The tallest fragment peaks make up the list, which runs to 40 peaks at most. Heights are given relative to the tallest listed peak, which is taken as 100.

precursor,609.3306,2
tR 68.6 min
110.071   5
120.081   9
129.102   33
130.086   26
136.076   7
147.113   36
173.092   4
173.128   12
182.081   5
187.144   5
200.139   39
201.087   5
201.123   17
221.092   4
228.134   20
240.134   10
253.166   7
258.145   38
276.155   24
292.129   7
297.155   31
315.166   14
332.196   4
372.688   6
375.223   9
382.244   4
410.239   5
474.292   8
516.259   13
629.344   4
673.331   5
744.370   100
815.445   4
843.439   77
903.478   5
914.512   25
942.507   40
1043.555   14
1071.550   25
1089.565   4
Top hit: IRMDIDVVEK
Posterior probability: 0.99
Chemical formula: C52H92N14O17S
Precursor error: -1.6 ppm
Intensity explained: 69%
Cleavages seen: 6 of 9
Protein match: Retinal-specific phospholipid-transporting ATPase ABCA4 (ABCA4, F1MWM0)
Residues: 571-580
Neutral mass: 1216.647 Da
Assigned peaks: 129.102 = y(1)-H2O, 130.086 = y(1)-NH3, 147.113 = y(1), 253.166 = b(2)-NH3, 258.145 = y(2)-H2O, 276.155 = y(2), 372.688 = b(6)^2, 375.223 = y(3), 474.292 = y(4), 516.259 = b(4), 629.344 = b(5), 744.370 = b(6), 815.445 = a(7), 843.439 = b(7), 914.512 = a(8), 942.507 = b(8), 1043.555 = a(9), 1071.550 = b(9)

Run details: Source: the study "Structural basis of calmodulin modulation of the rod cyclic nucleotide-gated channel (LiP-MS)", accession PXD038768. Species of origin: Bos taurus. Rod outer segments in LiP buffer, calmodulin titration, 5 min proteinase K or water, boiled, deoxycholate, TCEP/iodoacetamide, trypsin/Lys-C, C18 cleanup; Easy-nLC 1200 C18 120 min gradient, Orbitrap Exploris 480, 41-window DIA; pooled DDA for library. Sample conditions: material: rod outer segment membranes. The peptides result from digestion with trypsin. Fragmentation was carried out by HCD, with Orbitrap Exploris 480 as the instrument.